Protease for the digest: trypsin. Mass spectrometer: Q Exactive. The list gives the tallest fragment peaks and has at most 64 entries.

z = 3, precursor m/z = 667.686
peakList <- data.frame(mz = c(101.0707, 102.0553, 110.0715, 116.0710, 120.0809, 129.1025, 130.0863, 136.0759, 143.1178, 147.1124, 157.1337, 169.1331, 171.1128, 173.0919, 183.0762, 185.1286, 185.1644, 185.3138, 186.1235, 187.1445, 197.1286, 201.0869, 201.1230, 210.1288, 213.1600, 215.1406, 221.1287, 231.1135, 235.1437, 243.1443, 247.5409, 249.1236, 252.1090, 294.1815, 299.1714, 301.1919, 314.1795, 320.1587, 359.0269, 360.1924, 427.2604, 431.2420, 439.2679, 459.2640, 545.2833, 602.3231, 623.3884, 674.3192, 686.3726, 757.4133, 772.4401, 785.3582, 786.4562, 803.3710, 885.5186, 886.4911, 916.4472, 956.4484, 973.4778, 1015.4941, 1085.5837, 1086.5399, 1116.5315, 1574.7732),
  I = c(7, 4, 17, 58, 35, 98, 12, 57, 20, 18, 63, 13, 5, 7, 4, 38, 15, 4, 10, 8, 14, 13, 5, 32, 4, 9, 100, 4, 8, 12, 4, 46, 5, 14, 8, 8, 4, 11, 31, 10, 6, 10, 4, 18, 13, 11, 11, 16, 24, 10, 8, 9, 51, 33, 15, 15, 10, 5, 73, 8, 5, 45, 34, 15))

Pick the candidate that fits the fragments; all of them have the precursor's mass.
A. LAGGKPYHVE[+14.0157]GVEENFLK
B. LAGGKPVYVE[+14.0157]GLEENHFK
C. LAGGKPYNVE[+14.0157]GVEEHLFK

B, that is, LAGGKPVYVE[+14.0157]GLEENHFK. b and y ions matched in the spectrum: 5 for A, 17 for B and 6 for C.

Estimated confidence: 0.90
Ion assignments: {"147.1124": "y1 +K", "294.1815": "y2 +F", "431.2420": "y3 +H", "545.2833": "y4 +N", "674.3192": "y5 +E", "803.3710": "y6 +E", "916.4472": "y7 +L", "973.4778": "y8 +G", "1116.5315": "y9 +E[+14.0157]", "1574.7732": "y13", "185.1286": "b2 +LA", "299.1714": "b4 +GG", "427.2604": "b5 +K", "623.3884": "b7 +PV", "786.4562": "b8 +Y", "885.5186": "b9 +V", "1085.5837": "b11 +E[+14.0157]G", "129.1025": "y1-H2O", "130.0863": "y1-NH3", "785.3582": "y6-H2O", "956.4484": "y8-NH3", "157.1337": "a2", "143.1178": "int. GL-CO", "169.1331": "int. PV-CO", "171.1128": "int. GL", "173.0919": "int. E[+14.0157]G-CO", "183.0762": "int. E[+14.0157]G-H2O", "186.1235": "int. GK", "197.1286": "int. PV", "201.0869": "int. E[+14.0157]G", "243.1443": "int. GGK", "252.1090": "int. NH", "314.1795": "int. AGGK", "360.1924": "int. PVY", "459.2640": "int. PVYV", "602.3231": "int. PVYVE[+14.0157]", "102.0553": "Imm-E", "110.0715": "Imm-H", "120.0809": "Imm-F", "136.0759": "Imm-Y"}